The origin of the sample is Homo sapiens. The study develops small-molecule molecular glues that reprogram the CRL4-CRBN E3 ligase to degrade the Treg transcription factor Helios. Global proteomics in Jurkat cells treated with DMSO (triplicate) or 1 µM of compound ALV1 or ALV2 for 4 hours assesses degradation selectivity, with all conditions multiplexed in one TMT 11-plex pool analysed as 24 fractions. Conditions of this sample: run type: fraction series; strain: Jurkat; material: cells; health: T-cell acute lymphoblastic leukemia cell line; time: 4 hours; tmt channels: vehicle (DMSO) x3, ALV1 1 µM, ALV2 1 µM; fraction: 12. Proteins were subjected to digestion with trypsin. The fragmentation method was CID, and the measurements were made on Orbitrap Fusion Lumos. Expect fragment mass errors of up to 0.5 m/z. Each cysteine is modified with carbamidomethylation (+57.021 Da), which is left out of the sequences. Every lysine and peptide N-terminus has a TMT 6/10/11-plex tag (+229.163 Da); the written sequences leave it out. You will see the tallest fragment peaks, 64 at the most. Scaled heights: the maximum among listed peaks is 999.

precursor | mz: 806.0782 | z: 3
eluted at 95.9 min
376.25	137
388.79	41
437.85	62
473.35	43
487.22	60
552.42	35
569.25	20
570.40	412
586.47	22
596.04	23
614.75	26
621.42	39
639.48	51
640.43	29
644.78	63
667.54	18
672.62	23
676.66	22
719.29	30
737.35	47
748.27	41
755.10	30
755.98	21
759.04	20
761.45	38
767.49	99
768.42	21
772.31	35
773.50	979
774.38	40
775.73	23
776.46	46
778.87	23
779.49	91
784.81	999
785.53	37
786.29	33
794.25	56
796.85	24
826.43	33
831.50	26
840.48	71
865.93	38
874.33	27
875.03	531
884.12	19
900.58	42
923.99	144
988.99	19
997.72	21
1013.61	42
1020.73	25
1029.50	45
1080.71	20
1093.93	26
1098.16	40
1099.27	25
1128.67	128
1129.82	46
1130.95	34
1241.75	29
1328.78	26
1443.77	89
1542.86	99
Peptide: GPTTGEGALDLSDVHS(+79.97)PPK
Match confidence: 99%
Runners-up: none
Chemical formula: C96[13C]8H169N24[15N]2O37P
Intensity explained: 55%
Backbone bonds with an ion: 12 of 18
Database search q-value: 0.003
Source protein: Centrosomal protein 43 (CEP43, O95684)
Taxon: Homo sapiens
Observed mass: 2415.213 Da
Residues whose order the peaks leave open: G1-T4, G5-A8
Ion assignments:
| m/z | ion |
|---|---|
| 773.50 | prec-H3PO4³⁺ |
| 875.03 | b16-H3PO4²⁺ |
| 570.40 | y3 |
| 376.25 | y1 |
| 1128.67 | b10 |
| 1542.86 | b14 |
| 1443.77 | b13 |
| 840.48 | b15²⁺ |
| 639.48 | y4-H3PO4 |
| 737.35 | y4 |
| 776.46 | y5-H3PO4 |
| 1129.82 | b10 13C |
| 473.35 | y2 |
| 1013.61 | b9 |
| 900.58 | b8 |
| 388.79 | y5-H3PO4²⁺ |
| 621.42 | b11²⁺ |
| 552.42 | y3-H2O |
| 1241.75 | b11 |
| 831.50 | b15-H2O²⁺ |
| 1328.78 | b12 |
| 596.04 | y9-H3PO4²⁺ |
| 586.47 | b4 |
| 759.04 | y11²⁺ |